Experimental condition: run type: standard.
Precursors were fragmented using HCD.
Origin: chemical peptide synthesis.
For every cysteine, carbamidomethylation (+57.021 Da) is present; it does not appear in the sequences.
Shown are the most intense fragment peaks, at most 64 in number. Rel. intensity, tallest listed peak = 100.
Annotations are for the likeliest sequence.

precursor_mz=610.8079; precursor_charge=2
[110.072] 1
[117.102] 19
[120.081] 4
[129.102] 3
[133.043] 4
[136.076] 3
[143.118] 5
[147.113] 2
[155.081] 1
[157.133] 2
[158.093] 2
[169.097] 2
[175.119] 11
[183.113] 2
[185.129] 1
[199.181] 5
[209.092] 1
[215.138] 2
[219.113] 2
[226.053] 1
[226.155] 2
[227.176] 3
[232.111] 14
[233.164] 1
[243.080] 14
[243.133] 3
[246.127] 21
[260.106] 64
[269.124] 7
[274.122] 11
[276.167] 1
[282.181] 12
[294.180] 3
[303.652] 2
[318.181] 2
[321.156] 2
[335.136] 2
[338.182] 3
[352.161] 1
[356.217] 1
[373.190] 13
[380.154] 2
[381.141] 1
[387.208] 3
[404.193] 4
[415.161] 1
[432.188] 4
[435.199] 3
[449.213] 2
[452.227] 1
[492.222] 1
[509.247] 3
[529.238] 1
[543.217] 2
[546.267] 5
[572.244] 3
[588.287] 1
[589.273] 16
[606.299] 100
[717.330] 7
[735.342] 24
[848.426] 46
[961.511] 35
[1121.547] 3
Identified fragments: 175.119 y1 +R, 338.182 y2 +Y, 452.227 y3 +N, 509.247 y4 +G, 606.299 y5 +P, 303.652 y5^2+, 735.342 y6 +E, 848.426 y7 +I, 961.511 y8 +I, 1121.547 y9 +C, 260.106 b2 +VC, 373.190 b3 +I, 158.093 y1-NH3, 321.156 y2-NH3, 435.199 y3-NH3, 492.222 y4-NH3, 589.273 y5-NH3, 717.330 y6-H2O, 232.111 a2, 155.081 int PG, 199.181 int II-CO, 215.138 int IE-CO, 227.176 int II, 243.133 int IE, 246.127 int CI-CO, 269.124 int PGN, 274.122 int CI, 335.136 int GNY, 356.217 int IIE, 387.208 int CII, 432.188 int PGNY, 133.043 imm(C(cam)), 136.076 imm(Y)
Proposed sequence: VCIIEPGNYR
Certainty: 99%
Mods: only the fixed ones; Chemical formula: C53H85N15O16S; Calculated mass: 1219.6019 Da; Error: -0.6 ppm; Neutral mass: 1219.601 Da